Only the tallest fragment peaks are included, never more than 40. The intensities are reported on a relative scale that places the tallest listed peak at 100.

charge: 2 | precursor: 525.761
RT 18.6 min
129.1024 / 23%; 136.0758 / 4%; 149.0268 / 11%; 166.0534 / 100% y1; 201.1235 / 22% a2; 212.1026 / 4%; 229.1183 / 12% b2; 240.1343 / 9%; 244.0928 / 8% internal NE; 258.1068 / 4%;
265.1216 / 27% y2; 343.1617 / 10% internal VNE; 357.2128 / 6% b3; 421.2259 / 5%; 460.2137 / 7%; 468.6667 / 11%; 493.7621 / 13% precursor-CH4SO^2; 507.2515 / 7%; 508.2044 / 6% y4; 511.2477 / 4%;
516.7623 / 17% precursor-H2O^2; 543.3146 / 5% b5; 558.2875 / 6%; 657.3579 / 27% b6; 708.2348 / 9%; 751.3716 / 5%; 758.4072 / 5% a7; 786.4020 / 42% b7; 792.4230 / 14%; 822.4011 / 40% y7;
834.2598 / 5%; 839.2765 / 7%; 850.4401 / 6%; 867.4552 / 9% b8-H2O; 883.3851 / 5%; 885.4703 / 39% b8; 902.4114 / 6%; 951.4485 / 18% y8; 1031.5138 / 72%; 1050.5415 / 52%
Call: VEKSVNEVM[Oxidation] (near certain, 99%)
Elemental formula: C43H75N11O17S | Matched intensity: 60% | Cleavages seen: 7 of 8 | Source protein: Heat shock protein 105 kDa (HSPH1, Q92598) | Protein's organism: Homo sapiens | Precursor neutral mass: 1049.507 Da

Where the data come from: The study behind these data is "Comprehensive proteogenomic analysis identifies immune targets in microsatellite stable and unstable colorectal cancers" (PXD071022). Sample source (organism): Homo sapiens. HLA class I immunopeptidomics of primary colorectal tumours was combined with matched RNA-seq. The aim was to find tumour-associated and aberrantly expressed tumour-specific antigens, and to test whether microsatellite-stable tumours are antigen poor compared with microsatellite-unstable ones. Each tumour gave one immunoprecipitation, injected twice. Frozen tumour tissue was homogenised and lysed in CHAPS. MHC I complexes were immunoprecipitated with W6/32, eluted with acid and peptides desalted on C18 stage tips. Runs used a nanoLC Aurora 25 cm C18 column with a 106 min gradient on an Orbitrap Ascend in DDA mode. Sample conditions: material: primary tumor tissue (large intestine); clinical group: colorectal adenocarcinoma; extract: HLA class I peptides (W6/32 immunoprecipitation). Undigested sample; no protease applied. Spectrometer: Orbitrap Ascend.